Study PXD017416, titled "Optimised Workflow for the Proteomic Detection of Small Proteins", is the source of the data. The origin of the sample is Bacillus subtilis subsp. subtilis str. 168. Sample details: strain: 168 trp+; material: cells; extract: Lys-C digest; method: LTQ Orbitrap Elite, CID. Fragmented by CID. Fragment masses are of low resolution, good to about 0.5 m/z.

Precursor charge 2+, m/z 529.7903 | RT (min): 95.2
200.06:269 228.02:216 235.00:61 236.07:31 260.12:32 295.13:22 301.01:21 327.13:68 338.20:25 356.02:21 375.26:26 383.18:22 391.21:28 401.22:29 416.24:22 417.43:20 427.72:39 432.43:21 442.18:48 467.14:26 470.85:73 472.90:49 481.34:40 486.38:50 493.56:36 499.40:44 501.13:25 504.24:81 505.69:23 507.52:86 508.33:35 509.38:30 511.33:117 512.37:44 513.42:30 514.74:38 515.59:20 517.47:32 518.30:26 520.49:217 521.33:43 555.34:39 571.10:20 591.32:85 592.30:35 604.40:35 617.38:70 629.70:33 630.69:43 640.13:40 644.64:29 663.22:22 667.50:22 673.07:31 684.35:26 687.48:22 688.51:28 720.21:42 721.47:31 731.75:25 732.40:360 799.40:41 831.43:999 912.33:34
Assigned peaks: 831.43 y7, 732.40 y6, 200.06 a2, 520.49 precursor-H2O 2+, 228.02 b2, 504.24 y4, 617.38 y5, 327.13 b3, 442.18 b4, 799.40 b7, 555.34 b5, 260.12 y2, 375.26 y3, 684.35 b6
Candidate: [+57.0215]-GLVDLEDLK
Conf.: 70%
Close rivals: nothing close